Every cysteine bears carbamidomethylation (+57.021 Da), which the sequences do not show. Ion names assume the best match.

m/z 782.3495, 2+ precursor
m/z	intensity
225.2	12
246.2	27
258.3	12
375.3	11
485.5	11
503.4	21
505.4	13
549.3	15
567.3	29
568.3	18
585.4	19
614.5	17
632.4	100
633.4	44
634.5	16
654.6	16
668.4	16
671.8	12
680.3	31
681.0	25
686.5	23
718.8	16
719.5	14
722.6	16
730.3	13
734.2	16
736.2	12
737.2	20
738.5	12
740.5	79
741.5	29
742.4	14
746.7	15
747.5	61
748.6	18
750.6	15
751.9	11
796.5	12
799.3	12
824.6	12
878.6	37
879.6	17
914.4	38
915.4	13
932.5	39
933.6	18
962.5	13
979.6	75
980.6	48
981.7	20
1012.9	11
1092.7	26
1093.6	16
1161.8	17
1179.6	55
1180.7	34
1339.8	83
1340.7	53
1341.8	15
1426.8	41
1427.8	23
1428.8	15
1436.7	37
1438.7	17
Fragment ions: 375.3 y3+ | 503.4 y4+ | 632.4 y5+ | 747.5 y6+ | 878.6 y7+ | 979.6 y8+ | 1092.7 y9+ | 1179.6 y10+ | 1339.8 y11+ | 1426.8 y12+ | 225.2 b2+ | 585.4 b5+ | 686.5 b6+ | 932.5 b8+ | 485.5 y4-H2O+ | 614.5 y5-H2O+ | 567.3 b5-H2O+ | 668.4 b6-H2O+ | 633.4 y5+ isotope | 748.6 y6+ isotope | 879.6 y7+ isotope | 933.6 b8+ isotope | 980.6 y8+ isotope | 1093.6 y9+ isotope | 1180.7 y10+ isotope | 1340.7 y11+ isotope | 1427.8 y12+ isotope
Sequence: HSCSLTMDEQLSR
Confidence in the match: secure
PTMs: only the fixed ones; Elemental formula: C61H102N20O24S2; Precursor error: +1.7 ppm; Explained intensity: 58%; Protein: Pleckstrin homology domain protein OPY1 (OPY1, P38271); Position in protein: 187-199; Species: Saccharomyces cerevisiae; Measured neutral mass: 1562.684 Da

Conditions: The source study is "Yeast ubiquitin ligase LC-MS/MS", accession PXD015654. Source species: Saccharomyces cerevisiae. Conditions of this sample: material: cells; medium: synthetic complete medium (SILAC light/heavy); time: early logarithmic phase. Enzyme: trypsin. Mass spectrometer LTQ Orbitrap Velos, fragmentation CID. Expect fragment mass errors of up to 0.5 m/z.